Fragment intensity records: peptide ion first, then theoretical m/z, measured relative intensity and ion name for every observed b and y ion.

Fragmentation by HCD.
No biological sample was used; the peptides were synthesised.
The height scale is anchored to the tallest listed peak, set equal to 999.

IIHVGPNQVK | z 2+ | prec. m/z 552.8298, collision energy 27
147.113 / 50 (y1)
227.175 / 36 (b2)
246.181 / 25 (y2)
364.234 / 285 (b3)
374.240 / 5 (y3)
430.243 / 32 (b8^2)
439.746 / 999 (y8^2)
463.303 / 113 (b4)
479.777 / 4 (b9^2)
488.283 / 5 (y4)
496.288 / 121 (y9^2)
520.324 / 39 (b5)
585.336 / 58 (y5)
642.357 / 374 (y6)
731.420 / 6 (b7)
741.425 / 255 (y7)
859.478 / 38 (b8)
878.484 / 151 (y8)
958.547 / 37 (b9)

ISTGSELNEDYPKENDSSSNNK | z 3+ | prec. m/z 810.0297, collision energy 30
131.081 / 86 (y2^2)
147.113 / 124 (y1)
201.123 / 942 (b2)
261.156 / 338 (y2)
359.193 / 62 (b4)
375.199 / 165 (y3)
446.225 / 30 (b5)
462.231 / 249 (y4)
549.263 / 223 (y5)
561.755 / 119 (y10^2)
575.267 / 132 (b6)
610.281 / 845 (y11^2)
636.295 / 663 (y6)
691.813 / 480 (y12^2)
749.326 / 353 (y13^2)
751.322 / 178 (y7)
802.394 / 19 (b8)
813.848 / 294 (y14^2)
865.365 / 368 (y8)
870.869 / 971 (y15^2)
927.411 / 711 (y16^2)
983.929 / 60 (b18^2)
991.932 / 357 (y17^2)
994.407 / 337 (y9)
1027.445 / 69 (b19^2)
1035.448 / 470 (y18^2)
1046.464 / 72 (b10)
1063.959 / 843 (y19^2)
1084.467 / 28 (b20^2)
1114.483 / 796 (y20^2)
1122.502 / 164 (y10)
1141.488 / 60 (b21^2)
1157.999 / 765 (y21^2)
1219.555 / 999 (y11)
1382.618 / 286 (y12)
1497.645 / 148 (y13)
1626.688 / 73 (y14)
1740.731 / 81 (y15)

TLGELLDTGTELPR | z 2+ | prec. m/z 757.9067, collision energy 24
175.119 / 23 (y1)
215.139 / 332 (b2)
272.160 / 57 (b3)
272.172 / 261 (y2)
385.256 / 138 (y3)
401.203 / 304 (b4)
501.267 / 8 (y9^2)
514.287 / 296 (b5)
557.809 / 33 (y10^2)
615.346 / 90 (y5)
622.330 / 24 (y11^2)
627.371 / 161 (b6)
650.841 / 136 (y12^2)
672.367 / 328 (y6)
707.383 / 46 (y13^2)
742.398 / 111 (b7)
773.415 / 380 (y7)
843.446 / 62 (b8)
888.442 / 999 (y8)
900.467 / 30 (b9)
1001.515 / 830 (b10)
1001.526 / 830 (y9)
1114.610 / 433 (y10)
1130.558 / 38 (b11)
1243.642 / 122 (b12)
1243.653 / 122 (y11)
1300.674 / 519 (y12)